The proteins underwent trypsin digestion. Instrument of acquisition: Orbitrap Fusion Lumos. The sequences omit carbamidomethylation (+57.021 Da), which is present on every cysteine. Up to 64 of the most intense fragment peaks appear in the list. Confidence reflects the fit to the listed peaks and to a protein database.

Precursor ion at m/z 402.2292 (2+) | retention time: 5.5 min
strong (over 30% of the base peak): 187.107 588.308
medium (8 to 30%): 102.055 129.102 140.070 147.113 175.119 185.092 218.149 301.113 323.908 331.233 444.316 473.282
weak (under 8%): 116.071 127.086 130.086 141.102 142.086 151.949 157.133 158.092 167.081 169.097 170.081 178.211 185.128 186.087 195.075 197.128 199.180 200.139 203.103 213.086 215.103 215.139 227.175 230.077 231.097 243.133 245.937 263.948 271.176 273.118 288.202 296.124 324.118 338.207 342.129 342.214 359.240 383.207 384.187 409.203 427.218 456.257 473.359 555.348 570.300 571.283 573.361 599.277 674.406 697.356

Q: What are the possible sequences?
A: ETEILAK
Certainty: almost certain, 99%
Not ruled out: none in contention

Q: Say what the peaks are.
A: 102.06: a1, 129.10: y1-18, 130.09: y1-17, 147.11: y1, 200.14: y2-18, 203.10: a2, 213.09: b2-18, 218.15: y2, 231.10: b2, 331.23: y3, 342.13: b3-18, 444.32: y4, 555.35: y5-18, 573.36: y5, 674.41: y6

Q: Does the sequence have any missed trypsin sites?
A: Count: 0.

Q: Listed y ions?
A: y1, y2, y3, y4, y5 and y6.